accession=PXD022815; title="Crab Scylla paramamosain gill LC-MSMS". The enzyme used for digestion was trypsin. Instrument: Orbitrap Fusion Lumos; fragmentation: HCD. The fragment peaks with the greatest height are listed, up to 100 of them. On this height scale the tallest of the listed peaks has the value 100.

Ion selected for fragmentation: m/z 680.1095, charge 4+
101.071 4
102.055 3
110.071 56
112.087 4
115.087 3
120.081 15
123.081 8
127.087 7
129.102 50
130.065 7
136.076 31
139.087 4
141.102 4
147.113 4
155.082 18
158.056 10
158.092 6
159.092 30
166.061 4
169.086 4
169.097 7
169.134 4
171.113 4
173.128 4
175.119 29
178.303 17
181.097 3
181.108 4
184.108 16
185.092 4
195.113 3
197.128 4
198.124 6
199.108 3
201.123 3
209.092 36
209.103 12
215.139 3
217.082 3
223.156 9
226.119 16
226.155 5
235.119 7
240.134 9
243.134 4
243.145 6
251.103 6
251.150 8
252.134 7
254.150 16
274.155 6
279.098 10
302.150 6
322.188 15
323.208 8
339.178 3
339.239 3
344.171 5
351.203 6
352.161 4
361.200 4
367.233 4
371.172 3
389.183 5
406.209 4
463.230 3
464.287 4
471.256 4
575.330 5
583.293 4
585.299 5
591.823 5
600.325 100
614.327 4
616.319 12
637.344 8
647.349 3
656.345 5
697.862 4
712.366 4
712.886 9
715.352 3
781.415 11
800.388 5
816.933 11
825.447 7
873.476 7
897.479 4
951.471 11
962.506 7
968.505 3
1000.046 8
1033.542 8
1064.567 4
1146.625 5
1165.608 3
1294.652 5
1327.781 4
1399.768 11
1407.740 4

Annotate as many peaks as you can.
m/z 102.055: imm(E)
m/z 110.071: imm(H)
m/z 112.087: imm(R-NH3)
m/z 127.087: internal-PG-CO
m/z 136.076: imm(Y)
m/z 141.102: internal-PA-CO
m/z 155.082: internal-PG
m/z 158.092: y(1)-NH3
m/z 159.092: imm(W)
m/z 169.097: internal-PA
m/z 171.113: internal-TP-CO
m/z 175.119: y(1)
m/z 181.097: internal-TP-H2O
m/z 181.108: internal-AH-CO
m/z 195.113: internal-PP
m/z 197.128: internal-TL-H2O
m/z 199.108: internal-TP
m/z 209.103: internal-AH
m/z 215.139: internal-TL
m/z 217.082: internal-DT
m/z 223.156: internal-HL-CO
m/z 226.119: b(2)-NH3
m/z 240.134: internal-PAA
m/z 243.134: internal-LE
m/z 243.145: b(2)
m/z 251.103: internal-YD-CO
m/z 251.150: internal-HL
m/z 252.134: internal-PPG
m/z 254.150: internal-PGV
m/z 279.098: internal-YD
m/z 322.188: internal-LAH
m/z 344.171: y(2)-NH3
m/z 351.203: internal-PPGV
m/z 361.200: y(2)
m/z 367.233: internal-PGVL
m/z 389.183: b(3)-NH3
m/z 406.209: b(3)
m/z 464.287: internal-PPGVL
m/z 575.330: internal-PGVLAH
m/z 583.293: y(5)-NH3
m/z 591.823: y(10)++
m/z 600.325: y(5)
m/z 656.345: y(11)++
m/z 712.886: y(12)++
m/z 715.352: y(6)
m/z 781.415: y(13)++
m/z 816.933: y(14)++
m/z 873.476: y(15)++
m/z 951.471: y(8)-NH3
m/z 968.505: y(8)
m/z 1000.046: y(18)++
m/z 1064.567: y(9)-NH3
m/z 1165.608: y(10)-NH3
m/z 1294.652: y(11)-NH3
m/z 1407.740: y(12)-NH3

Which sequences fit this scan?
1. NKYDTPPGVLAHLETLPRDPAAWR (very strong, 98%)

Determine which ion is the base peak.
Peak m/z 600.325 -> y(5): the last 5 residues (PAAWR), charge 1+.

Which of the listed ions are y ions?
y1, y2, y5, y6, y8, y10, y11, y12, y13, y14, y15 and y18.

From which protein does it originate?
Cryptocyanin (O3P69_003805, A0AAW0UDB6), residues 384 to 407; the same sequence is also encoded elsewhere (other genes: 5).